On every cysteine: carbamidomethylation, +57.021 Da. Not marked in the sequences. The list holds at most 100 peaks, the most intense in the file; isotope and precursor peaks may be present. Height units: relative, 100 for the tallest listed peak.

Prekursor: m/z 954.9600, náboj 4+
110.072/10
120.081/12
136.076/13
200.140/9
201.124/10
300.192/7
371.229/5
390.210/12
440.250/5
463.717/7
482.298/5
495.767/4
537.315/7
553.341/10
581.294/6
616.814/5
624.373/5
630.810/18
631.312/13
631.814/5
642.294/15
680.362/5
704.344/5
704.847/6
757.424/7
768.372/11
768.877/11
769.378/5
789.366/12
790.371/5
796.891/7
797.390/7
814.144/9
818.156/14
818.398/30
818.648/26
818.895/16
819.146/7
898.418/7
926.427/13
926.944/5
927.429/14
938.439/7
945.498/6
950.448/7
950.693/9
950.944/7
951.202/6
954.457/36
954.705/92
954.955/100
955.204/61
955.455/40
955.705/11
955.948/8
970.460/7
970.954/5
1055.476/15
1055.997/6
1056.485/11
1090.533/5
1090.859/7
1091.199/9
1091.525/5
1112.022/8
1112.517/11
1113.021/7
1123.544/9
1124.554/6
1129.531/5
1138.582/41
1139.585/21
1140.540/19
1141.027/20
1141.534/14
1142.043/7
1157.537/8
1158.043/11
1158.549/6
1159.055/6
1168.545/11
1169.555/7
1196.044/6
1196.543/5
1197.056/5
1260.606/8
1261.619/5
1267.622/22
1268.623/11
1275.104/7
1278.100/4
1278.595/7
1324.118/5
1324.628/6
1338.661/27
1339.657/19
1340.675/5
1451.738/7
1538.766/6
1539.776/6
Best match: [+42.0106]-YNLDPQRPVHFQGPADSFFGYAVLEHFHDNTR (near certain)
Mass error: +6.3 ppm | Protein: Integrin alpha-9 (ITGA9, Q13797) | Protein's organism: Homo sapiens | Observed mass: 3815.811 Da | Stretches of unproven order: Y1-D4, P5-H10, F11-Q12, P14-D16, F18-Y21, H28-D29, N30-R32
Marked peaks: 954.955 (p++++) | 955.204 (p++++ iso1) | 955.455 (p++++ iso2) | 1338.661 (y11) | 1267.622 (y10) | 1140.540 (y20++) | 1339.657 (y11 iso1) | 642.294 (y5) | 1055.476 (y8) | 927.429 (y7 iso1) | 136.076 (imm Y) | 926.427 (y7) | 789.366 (y6) | 390.210 (y3) | 120.081 (imm F) | 1056.485 (y8 iso1) | 1268.623 (y10 iso1) | 955.705 (p++++ iso3) | 1112.517 (y19++ iso1) | 1168.545 (y9) | 110.072 (imm H) | 950.693 (p-NH3++++) | 1091.199 (y28+++ iso2) | 1112.022 (y19++) | 1169.555 (y9 iso1) | 1090.859 (y28+++ iso1) | 950.448 (p-H2O++++) | 950.944 (p-NH3++++ iso1) | 1278.595 (y22++ iso1) | 970.460 (y16++) | 1113.021 (y19++ iso2) | 463.717 (y7++) | 1196.044 (y21-NH3++) | 951.202 (p-NH3++++ iso2) | 970.954 (y16++ iso1) | 790.371 (y6 iso1) | 1091.525 (y28+++ iso3) | 1196.543 (y21-NH3++ iso1) | 1090.533 (y28+++) | 926.944 (y15++) | 1278.100 (y22++)

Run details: The material is from Homo sapiens. These are HCD spectra.